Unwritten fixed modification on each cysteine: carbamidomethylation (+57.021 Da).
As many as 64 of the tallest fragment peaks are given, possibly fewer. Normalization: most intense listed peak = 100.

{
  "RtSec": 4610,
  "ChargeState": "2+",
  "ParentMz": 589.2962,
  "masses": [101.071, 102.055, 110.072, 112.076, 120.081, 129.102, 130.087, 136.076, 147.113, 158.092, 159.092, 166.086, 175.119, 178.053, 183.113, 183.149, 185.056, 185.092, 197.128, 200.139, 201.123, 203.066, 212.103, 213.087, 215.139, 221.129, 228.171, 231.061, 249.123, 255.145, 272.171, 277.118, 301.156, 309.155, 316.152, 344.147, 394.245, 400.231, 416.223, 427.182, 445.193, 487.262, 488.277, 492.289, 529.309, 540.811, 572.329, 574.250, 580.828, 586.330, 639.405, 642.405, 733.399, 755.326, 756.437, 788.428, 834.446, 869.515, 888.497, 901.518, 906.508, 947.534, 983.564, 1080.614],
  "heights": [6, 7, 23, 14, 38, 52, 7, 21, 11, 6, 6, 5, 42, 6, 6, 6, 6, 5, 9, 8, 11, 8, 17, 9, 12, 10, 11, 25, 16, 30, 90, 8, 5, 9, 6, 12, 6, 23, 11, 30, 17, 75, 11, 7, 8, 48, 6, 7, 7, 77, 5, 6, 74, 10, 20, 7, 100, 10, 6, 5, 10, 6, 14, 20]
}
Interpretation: DDITFVSGAPR
How sure: 99%
Error: +0.3 ppm | Explained intensity: 60% | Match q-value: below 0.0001 | Measured neutral mass: 1176.578 Da
Labelled peaks: immonium F 120.08, y1-NH3 158.09, y1 175.12, internal IT-H2O 197.13, a2 203.07, internal IT 215.14, internal TF-CO 221.13, b2 231.06, internal TF 249.12, y2-NH3 255.15, y2 272.17, a3 316.15, b3 344.15, y4 400.23, b4-H2O 427.18, b4 445.19, y5 487.26, b5-H2O 574.25, y6 586.33, y7 733.40, y8 834.45, y9 947.53

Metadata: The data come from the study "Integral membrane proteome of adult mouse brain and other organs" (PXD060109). Origin (species): Mus musculus. Experimental condition: genotype: wild type; material: kidney; extract: integral membrane fraction (carbonate-extracted); time: adult. Peptides were produced with trypsin as the protease.